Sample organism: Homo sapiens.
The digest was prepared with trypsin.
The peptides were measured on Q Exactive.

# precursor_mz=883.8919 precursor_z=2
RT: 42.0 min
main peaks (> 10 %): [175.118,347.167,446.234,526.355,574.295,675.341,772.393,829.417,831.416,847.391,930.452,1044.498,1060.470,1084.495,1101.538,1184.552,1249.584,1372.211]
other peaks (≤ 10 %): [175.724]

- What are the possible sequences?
  GEQGFM[Oxidation]GNTGPTGAVGDR (firm, 99%)

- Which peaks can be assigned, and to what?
  175.118 y1+, 347.167 y3+, 446.234 y4+, 574.295 y6+, 675.341 y7+, 772.393 y8+, 829.417 y9+, 930.452 y10+, 1044.498 y11+, 1084.495 y12-NH3+, 1101.538 y12+

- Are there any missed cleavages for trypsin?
  It has none.

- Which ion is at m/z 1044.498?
  Assignment for m/z 1044.498: y11+, i.e. the last 11 residues (NTGPTGAVGDR), charge 1+.

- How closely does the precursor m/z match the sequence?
  Calculated m/z 883.8918 implies an error of +0.2 ppm.